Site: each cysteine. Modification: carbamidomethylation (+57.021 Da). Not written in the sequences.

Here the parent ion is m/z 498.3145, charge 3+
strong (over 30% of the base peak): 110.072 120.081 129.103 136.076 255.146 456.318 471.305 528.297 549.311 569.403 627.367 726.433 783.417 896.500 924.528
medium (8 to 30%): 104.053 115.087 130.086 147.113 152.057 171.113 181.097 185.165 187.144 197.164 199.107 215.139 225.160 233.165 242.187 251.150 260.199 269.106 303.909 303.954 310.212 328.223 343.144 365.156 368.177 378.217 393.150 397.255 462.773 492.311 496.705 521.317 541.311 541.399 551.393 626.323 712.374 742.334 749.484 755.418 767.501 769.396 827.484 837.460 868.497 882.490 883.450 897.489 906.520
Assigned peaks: 147.113 y1 +K, 260.199 y2 +L, 397.255 y3 +H, 528.297 y4 +M, 627.367 y5 +V, 726.433 y6 +V, 827.484 y7 +T, 924.528 y8 +P, 462.773 y8^2, 242.187 b2 +KL, 456.318 b4 +TL, 569.403 b5 +L, 767.501 b7 +PT, 129.103 y1-H2O, 130.086 y1-NH3, 906.520 y8-H2O, 225.160 b2-NH3, 551.393 b5-H2O, 749.484 b7-H2O, 492.311 p-H2O^3, 310.212 int LTL-H2O, 328.223 int LTL, 368.177 int VMH, 104.053 imm(M), 110.072 imm(H)
Top hit: KLTLLPTVVMHLK
Conf.: secure
Other contenders: none close
Chemical formula: C70H125N17O16S; Theoretical neutral mass: 1491.9211 Da; Precursor mass error: +0.4 ppm; Share of listed intensity explained: 46%; Bond coverage: 10 of 12; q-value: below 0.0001; Protein match: Protein IWS1 homolog (Iws1, Q8C1D8); Position in protein: 534-546; Protein's organism: Mus musculus; Order not fixed by the main ion series: K1-L2, T3-L4

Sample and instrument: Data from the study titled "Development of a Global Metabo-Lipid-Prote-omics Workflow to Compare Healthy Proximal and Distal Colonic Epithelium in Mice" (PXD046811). This one is from Mus musculus. Experimental condition: genotype: wild type; health: healthy. Enzymatic digestion was performed using trypsin. How were the spectra acquired? On Q Exactive HF-X, using HCD.